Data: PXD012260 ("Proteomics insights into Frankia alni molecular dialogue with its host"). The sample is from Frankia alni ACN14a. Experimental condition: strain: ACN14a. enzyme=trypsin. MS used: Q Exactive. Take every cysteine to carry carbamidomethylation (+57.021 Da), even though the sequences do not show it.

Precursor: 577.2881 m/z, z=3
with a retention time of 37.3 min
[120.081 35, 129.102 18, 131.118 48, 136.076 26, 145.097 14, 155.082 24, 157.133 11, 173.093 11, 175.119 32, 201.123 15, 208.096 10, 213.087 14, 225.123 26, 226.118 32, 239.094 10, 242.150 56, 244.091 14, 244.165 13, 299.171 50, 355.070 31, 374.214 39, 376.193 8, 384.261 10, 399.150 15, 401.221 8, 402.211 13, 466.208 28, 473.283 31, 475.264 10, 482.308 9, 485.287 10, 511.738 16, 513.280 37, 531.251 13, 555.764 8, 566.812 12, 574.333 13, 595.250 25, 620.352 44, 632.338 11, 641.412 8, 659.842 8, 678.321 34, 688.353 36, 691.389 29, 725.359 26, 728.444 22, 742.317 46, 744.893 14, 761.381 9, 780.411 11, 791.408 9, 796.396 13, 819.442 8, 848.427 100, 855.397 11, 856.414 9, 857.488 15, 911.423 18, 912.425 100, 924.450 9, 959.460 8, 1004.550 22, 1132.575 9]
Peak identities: 120.081 (imm F) | 175.119 (y(1)) | 374.214 (y(4)) | 399.150 (int PDAD) | 473.283 (y(5)) | 485.287 (a(5)) | 513.280 (b(5)) | 555.764 (b(11) 2+) | 620.352 (y(6)) | 691.389 (y(7)) | 725.359 (b(7)) | 796.396 (b(8)) | 819.442 (y(8)) | 911.423 (b(9))
Peptide: ERGGLPDADQAFVGAAR (90%)
Precursor mass error: -6.9 ppm; Matched intensity: 24%; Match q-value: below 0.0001; Taxon: Frankia alni; Order not shown by the fragments: E1-L5, P6-D7, G14-A16
Likely co-fragmented peptide: LQGLFEGSM(ox)R (2+, m/z 577.29): 242.150 (b(2)) | 299.171 (b(3)) | 466.208 (y(4)) | 595.250 (y(5)) | 742.317 (y(6)) | 912.425 (y(8))